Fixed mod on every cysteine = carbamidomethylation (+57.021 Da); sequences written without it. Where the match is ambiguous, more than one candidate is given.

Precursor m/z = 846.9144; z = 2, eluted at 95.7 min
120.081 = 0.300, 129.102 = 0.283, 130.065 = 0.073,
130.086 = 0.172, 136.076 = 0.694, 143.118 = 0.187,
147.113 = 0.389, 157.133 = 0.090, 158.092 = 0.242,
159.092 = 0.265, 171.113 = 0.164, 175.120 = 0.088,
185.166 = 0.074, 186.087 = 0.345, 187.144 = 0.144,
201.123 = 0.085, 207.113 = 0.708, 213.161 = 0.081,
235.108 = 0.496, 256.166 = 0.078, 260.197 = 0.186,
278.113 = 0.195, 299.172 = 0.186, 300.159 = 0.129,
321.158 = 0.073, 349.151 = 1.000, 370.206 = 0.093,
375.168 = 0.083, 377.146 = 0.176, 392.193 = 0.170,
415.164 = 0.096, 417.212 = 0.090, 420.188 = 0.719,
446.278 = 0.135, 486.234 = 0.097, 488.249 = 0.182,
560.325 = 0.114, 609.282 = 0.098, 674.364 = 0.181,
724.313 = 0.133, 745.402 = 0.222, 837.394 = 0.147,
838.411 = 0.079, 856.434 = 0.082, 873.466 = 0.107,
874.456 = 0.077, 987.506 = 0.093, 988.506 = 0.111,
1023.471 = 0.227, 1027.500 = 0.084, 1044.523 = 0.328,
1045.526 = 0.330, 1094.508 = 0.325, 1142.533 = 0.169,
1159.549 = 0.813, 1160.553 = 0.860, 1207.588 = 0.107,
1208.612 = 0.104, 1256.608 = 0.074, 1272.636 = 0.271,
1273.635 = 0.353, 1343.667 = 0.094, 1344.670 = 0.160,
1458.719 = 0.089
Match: GLEWIAWIDSGSGSSK - 99%
Modifications: none
Formula: C76H113N19O25
Precursor error: -0.7 ppm
Intensity explained: 20%
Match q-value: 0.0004
Protein's organism: Dicentrarchus labrax
Peak assignments: y1-H2O at 129.10 | y1-NH3 at 130.09 | a2 at 143.12 | y1 at 147.11 | imm W at 159.09 | b2 at 171.11 | b3 at 300.16 | b4 at 486.23 | y7 at 609.28 | y8 at 724.31 | y9 at 837.39 | precursor-NH3^2+ at 838.41 | b7 at 856.43 | y10 at 1023.47 | y11 at 1094.51 | y12 at 1207.59

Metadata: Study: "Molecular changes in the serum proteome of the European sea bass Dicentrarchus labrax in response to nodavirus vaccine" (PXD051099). The biological source of the sample is Dicentrarchus labrax. The sample: material: blood serum. Protease used: trypsin. Mass spectrometer used: Orbitrap Exploris 480.